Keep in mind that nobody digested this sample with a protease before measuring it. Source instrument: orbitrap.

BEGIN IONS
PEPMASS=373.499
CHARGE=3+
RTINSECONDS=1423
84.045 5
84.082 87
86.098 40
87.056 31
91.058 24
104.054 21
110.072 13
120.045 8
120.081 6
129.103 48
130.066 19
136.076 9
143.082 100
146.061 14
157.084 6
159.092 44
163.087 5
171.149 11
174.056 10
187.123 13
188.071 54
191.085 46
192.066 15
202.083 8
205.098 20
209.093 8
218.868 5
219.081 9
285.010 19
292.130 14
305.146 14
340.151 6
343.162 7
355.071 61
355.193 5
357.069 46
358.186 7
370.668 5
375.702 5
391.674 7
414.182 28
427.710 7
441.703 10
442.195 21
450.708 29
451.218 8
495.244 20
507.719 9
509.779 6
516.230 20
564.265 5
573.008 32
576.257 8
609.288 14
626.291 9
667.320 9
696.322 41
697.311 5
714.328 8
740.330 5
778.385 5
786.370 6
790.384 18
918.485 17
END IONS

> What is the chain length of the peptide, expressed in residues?
9 residues long.

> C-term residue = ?
Tryptophan, symbol W.

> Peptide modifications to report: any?
The answer is no.

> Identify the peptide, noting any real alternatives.
1. SMNSRHNSW (very high)

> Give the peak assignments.
N immonium at 87.056, M immonium at 104.054, H immonium at 110.072, W immonium at 159.092, a2 at 191.085, y1 at 205.098, b2 at 219.081, y2 at 292.130, int(NSR) at 358.186, b7 2+ at 414.182, y7-H2O 2+ at 441.703, y7-NH3 2+ at 442.195, y7 2+ at 450.708, int(NSRH) at 495.244, y8-NH3 2+ at 507.719, y8 2+ at 516.230, b5 at 576.257, y6 at 786.370

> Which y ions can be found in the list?
y1, y2, y6, y7 and y8.

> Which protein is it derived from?
Ankyrin repeat and BTB/POZ domain-containing protein 2 (ABTB2, Q8N961), residues 60 to 68.

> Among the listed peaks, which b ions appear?
b2, b5 and b7.

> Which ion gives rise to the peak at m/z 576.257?
You are looking at b5 at m/z 576.257, which corresponds to the first 5 residues (SMNSR), charge 1+.